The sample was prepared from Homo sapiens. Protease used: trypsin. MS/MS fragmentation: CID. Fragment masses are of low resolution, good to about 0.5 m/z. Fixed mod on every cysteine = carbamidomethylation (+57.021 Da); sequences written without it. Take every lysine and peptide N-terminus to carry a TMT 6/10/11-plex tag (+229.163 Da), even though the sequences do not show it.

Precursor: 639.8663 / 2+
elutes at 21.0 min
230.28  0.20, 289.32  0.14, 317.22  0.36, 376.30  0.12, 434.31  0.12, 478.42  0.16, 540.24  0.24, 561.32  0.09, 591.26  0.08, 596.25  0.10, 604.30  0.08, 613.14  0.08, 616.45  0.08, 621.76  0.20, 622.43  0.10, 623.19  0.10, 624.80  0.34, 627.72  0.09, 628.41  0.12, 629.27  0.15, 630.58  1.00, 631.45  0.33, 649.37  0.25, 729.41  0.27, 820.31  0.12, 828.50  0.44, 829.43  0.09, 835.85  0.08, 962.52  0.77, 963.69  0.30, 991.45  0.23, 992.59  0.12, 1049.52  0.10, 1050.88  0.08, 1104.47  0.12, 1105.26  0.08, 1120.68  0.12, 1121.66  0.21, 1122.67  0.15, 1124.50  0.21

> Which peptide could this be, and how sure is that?
SPSEVVYLR (very strong, 99%)

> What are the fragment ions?
289.32 [a1], 317.22 [b1], 434.31 [y3-NH3], 630.58 [parent-H2O^2+], 649.37 [y5], 729.41 [b5], 828.50 [b6], 829.43 [b6 13C], 962.52 [y8], 963.69 [y8 13C], 991.45 [b7], 992.59 [b7 13C], 1104.47 [b8]

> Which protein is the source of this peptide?
Metal transporter CNNM1 (CNNM1, Q9NRU3), residues 850 to 858.

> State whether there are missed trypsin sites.
Zero.

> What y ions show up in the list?
y5 and y8.

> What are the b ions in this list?
b1, b5, b6, b7 and b8.